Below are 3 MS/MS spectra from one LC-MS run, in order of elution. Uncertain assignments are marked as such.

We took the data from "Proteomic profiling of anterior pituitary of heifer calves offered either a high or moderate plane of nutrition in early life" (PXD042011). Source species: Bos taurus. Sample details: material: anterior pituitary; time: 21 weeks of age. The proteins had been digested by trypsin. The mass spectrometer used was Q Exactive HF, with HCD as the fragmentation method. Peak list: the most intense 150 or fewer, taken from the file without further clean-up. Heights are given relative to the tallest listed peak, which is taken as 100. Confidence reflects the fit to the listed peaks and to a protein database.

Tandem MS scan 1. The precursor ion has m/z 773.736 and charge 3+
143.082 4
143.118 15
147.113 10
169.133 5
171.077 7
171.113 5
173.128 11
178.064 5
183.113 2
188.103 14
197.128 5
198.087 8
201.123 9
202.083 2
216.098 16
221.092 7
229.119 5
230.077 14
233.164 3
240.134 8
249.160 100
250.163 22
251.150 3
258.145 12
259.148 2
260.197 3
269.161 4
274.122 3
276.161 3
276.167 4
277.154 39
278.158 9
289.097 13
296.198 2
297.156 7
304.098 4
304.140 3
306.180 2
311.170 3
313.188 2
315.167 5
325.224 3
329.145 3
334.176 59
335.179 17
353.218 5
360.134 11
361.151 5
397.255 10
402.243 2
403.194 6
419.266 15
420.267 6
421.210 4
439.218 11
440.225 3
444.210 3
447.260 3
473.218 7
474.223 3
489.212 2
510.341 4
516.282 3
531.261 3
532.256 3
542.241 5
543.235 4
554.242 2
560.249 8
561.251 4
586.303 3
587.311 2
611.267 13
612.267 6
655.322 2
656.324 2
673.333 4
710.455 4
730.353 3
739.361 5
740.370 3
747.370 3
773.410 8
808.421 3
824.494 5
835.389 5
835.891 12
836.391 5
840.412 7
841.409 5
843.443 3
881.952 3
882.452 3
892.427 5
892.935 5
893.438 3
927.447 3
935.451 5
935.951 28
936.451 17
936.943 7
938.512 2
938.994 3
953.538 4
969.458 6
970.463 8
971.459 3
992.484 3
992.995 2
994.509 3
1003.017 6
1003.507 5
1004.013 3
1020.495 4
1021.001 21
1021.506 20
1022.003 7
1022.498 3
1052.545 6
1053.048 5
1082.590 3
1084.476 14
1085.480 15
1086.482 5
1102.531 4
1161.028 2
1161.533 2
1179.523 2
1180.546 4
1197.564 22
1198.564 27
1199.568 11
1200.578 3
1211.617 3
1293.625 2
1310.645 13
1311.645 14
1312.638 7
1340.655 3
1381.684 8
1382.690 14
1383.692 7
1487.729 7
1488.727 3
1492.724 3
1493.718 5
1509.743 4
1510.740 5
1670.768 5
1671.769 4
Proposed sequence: NTVEIFKFEEEENSLLHLK (90%)
Bond coverage: 16 of 18 | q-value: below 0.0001 | From protein: Serum paraoxonase/arylesterase 2 (PON2, Q58DS7)
Fragment assignments: y1 147.113; a2 188.103; b2-H2O 198.087; b2 216.098; y2 260.197; b3-H2O 297.156; b3 315.167; y3 397.255; b4 444.210; y4 510.341; y6 710.455; y13^2 808.421; y7 824.494; y14^2 881.952; y14^2 isotope 882.452; y15^2 938.512; y8 953.538; y16-NH3^2 994.509; y16^2 1003.017; y17^2 1052.545; y17^2 isotope 1053.048; y9 1082.590; y10 1211.617; y11 1340.655; y12 1487.729; y12 isotope 1488.727

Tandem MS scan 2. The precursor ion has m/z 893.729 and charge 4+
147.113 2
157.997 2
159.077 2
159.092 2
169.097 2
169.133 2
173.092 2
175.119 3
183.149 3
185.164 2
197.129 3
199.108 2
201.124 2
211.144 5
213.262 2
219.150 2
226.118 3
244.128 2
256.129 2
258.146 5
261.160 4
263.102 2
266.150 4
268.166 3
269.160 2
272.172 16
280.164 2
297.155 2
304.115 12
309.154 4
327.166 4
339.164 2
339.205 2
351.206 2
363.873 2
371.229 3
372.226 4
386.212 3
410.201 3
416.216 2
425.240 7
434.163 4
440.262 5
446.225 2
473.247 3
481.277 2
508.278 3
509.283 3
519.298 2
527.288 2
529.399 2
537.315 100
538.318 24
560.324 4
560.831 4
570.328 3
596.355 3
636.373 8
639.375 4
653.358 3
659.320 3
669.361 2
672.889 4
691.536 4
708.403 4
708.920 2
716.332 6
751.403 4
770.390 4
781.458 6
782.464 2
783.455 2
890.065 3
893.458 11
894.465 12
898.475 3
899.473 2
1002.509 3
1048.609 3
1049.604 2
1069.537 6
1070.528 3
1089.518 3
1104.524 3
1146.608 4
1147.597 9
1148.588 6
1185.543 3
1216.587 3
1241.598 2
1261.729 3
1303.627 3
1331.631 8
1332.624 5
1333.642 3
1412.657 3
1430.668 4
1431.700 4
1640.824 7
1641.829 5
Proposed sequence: KPAAALSAAPVAAAATAATPASAPLVDFGNDFVPPAPR (90%)
Bond coverage: 16 of 37 | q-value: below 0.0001 | From protein: Reticulon (RTN4, F1N405)
Fragment assignments: SA internal 159.077; PA internal 169.097; PV-CO internal 169.133; AT internal 173.092; y1 175.119; PL-CO internal 183.149; PV internal 197.129; TP internal 199.108; LS internal 201.124; PL internal 211.144; AAT-H2O internal 226.118; AAT internal 244.128; PAS internal 256.129; DF internal 263.102; PPA internal 266.150; b6-NH3^2 268.166; y5^2 269.160; y2 272.172; b3-NH3 280.164; SAAP internal 327.166; b4-NH3 351.206; PLVD internal 425.240; DFGN internal 434.163; y4 440.262; PVAAAA internal 481.277; y5 537.315; y5 isotope 538.318; b13^2 560.324; b13^2 isotope 560.831; y6 636.373; b7 639.375; b16-H2O^2 672.889; b17-H2O^2 708.403; b9 781.458; b9 isotope 782.464; y7 783.455; y8 898.475; y8 isotope 899.473; b12 1048.609; b12 isotope 1049.604; y10 1069.537; y23-NH3^2 1147.597; y11 1216.587; b15 1261.729; y12 1331.631; y12 isotope 1332.624; y15 1640.824; y15 isotope 1641.829

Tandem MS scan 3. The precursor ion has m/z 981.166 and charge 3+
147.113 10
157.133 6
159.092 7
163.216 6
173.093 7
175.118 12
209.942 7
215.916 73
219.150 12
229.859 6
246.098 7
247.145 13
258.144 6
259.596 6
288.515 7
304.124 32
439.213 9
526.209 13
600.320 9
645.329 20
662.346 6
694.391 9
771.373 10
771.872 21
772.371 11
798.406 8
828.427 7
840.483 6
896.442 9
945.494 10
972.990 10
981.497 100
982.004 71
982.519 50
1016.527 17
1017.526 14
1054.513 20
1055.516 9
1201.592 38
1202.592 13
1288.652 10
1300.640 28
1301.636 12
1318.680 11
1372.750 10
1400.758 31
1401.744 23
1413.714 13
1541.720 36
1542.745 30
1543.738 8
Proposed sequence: LRDADVQFLASALPPDTDPAFFEHLR (60%)
Fragment assignments: y1 175.118; y13^2 771.373; b7 798.406; b8 945.494; y8 1016.527; y8 isotope 1017.526; a13 1372.750; b13 1400.758; y13 1541.720
Apparently also in the isolation window: VFTNSLVFGTSDRVYEK (2+, m/z 981.50): y1 147.113; b2 247.145; b6 662.346; y7 896.442; y9 1054.513; y11 1300.640